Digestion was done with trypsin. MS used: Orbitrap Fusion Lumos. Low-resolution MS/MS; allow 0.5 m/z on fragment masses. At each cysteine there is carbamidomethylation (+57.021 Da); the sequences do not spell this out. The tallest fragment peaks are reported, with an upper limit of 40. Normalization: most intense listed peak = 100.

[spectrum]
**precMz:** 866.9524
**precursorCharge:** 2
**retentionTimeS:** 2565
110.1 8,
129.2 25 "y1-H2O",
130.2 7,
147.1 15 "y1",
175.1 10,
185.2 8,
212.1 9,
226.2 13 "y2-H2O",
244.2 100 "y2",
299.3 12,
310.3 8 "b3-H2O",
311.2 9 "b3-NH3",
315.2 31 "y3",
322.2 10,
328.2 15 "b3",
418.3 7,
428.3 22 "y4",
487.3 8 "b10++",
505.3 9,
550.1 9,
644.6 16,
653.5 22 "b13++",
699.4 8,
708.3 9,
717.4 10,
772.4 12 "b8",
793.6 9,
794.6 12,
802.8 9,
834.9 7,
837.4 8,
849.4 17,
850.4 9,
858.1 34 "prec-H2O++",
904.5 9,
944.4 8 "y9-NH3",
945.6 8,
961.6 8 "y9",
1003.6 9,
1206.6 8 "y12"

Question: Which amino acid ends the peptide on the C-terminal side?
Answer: K (lysine).

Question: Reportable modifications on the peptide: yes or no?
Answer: No, nothing to report.

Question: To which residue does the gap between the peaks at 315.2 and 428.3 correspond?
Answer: The peaks are 113.1 apart, matching leucine or isoleucine (L/I) with residue mass 113.1.

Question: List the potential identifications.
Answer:
- KAQQASSANSFNALAPK: 0.99

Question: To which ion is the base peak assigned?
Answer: mz=244.2; ion=y2; description=the last 2 residues (PK), charge 1+